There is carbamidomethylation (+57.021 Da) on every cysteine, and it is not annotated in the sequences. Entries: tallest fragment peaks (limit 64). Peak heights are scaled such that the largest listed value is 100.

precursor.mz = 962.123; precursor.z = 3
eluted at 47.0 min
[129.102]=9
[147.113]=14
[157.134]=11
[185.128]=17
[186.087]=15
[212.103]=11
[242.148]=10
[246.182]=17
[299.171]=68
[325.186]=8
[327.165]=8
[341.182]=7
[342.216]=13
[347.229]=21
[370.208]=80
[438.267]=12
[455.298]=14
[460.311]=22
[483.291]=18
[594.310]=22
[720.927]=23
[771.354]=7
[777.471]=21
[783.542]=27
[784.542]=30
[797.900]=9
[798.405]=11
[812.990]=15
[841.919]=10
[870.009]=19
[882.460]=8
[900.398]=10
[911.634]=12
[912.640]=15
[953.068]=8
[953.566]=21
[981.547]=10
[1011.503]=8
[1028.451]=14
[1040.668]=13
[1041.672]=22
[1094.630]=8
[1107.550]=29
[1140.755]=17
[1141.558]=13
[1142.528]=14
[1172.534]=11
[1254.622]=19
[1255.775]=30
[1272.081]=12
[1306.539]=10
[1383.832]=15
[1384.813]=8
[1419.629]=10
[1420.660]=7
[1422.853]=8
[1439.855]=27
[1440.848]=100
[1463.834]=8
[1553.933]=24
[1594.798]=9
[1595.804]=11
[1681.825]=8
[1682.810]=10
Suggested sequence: LTQAQTFDYSEIPNFPESTVPGHAGR with a sodium ion in place of a proton (+21.982 Da); the site is not settled
Match probability: 40%
Not ruled out: none close
Precursor neutral mass: 2883.347 Da
Peaks accounted for:
- 1107.550: y11
- 594.310: y6
- 1254.622: y12
- 1419.629: b12
- 1306.539: b11
- 325.186: b3-18

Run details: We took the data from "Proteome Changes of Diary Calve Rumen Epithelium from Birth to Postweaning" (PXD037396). The biological material was derived from Bos taurus. Sample conditions: strain: Holstein; material: rumen epithelium. Peptides were generated by digestion with trypsin. The mass spectrometer used was Q Exactive HF, with HCD as the fragmentation method.